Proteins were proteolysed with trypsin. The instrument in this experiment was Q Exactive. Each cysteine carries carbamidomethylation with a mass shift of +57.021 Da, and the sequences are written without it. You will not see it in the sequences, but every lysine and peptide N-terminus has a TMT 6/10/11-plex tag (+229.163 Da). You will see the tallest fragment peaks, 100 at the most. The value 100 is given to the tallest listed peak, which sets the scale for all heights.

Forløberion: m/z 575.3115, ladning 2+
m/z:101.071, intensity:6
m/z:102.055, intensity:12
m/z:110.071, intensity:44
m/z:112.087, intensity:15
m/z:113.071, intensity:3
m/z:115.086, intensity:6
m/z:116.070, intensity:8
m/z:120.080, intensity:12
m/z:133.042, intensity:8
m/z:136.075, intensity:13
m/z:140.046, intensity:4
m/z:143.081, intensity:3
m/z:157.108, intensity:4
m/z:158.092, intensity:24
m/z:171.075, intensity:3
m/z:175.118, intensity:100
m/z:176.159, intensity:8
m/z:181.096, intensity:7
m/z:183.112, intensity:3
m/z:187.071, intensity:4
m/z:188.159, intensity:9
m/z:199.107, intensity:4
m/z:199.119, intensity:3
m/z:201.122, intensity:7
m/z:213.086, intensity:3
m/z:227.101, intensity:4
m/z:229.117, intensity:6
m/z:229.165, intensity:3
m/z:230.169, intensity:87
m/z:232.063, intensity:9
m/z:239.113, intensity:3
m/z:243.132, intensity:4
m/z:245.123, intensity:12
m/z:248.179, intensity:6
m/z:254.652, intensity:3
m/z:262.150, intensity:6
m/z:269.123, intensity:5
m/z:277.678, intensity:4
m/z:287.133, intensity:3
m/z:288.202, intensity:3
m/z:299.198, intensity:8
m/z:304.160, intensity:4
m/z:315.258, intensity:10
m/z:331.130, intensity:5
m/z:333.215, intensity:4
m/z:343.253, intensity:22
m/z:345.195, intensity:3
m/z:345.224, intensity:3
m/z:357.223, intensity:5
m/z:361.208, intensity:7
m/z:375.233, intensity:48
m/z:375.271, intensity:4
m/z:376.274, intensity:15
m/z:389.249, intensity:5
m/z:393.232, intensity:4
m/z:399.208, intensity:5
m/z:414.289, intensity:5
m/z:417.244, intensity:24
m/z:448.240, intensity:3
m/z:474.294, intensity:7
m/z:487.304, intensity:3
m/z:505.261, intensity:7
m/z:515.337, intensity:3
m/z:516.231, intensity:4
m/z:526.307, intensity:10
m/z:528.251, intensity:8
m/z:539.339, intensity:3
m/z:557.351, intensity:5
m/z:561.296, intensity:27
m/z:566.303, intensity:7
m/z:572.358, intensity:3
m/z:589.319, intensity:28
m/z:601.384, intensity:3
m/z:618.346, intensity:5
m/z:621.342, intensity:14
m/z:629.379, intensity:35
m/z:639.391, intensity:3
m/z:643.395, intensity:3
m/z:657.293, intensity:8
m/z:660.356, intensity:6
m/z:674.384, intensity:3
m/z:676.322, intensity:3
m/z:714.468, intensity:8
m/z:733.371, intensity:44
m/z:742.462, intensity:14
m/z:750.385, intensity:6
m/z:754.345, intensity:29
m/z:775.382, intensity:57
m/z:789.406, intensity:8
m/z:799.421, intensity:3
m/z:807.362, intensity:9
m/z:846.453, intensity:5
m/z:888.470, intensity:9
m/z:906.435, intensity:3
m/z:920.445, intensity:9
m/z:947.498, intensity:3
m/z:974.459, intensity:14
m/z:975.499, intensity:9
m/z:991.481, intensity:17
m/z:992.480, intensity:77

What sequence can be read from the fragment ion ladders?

With a charge of 2+, the precursor at m/z 575.3115 amounts to 1148.608 Da as a neutral molecule.

From a start of water plus a proton (19.018), the y ions read from the C-terminal end:
y1 175.118: +156.100 = R
y2 262.150: +87.032 = S
y3 375.233: +113.083 = L/I
y? 561.296: +186.063 = a gap that could be W, or A + D, or E + G
y? 676.322: +115.026 = D
y? 807.362: +131.040 = M
How far from the last y ion to MH+? 342.25 = L/I with the terminal +229.16

Start at 1.007 (a proton) and follow the b series from the N-terminus:
b1 343.253: +342.246 = L/I with the terminal +229.16
b2 474.294: +131.041 = M
b3 589.319: +115.025 = D
b4 660.356: +71.037 = A
b5 775.382: +115.026 = D
b6 888.470: +113.088 = L/I
b7 975.499: +87.029 = S
Whole peptide (MH+, less water) minus the last b ion: 156.11 = R

The peptide matched here is LMDADLSR; its mass is calculated as 1148.606 Da. The steps do not tell L from I, so the letters chosen there are not shown by the ladders.

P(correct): 99%
Identified fragments:
y1 175.118
y2 262.150
y3 375.233
y5 561.296
y6 676.322
y7 807.362
b1 343.253
b2 474.294
b3 589.319
b4 660.356
b5 775.382
b6 888.470
b7 975.499
y1-H2O 157.108
y1-NH3 158.092
y2-NH3 245.123
y3-H2O 357.223
a1 315.258
a7 947.498
precursor-H2O++ 566.303
imm R-NH3 112.087
tag ion 230.169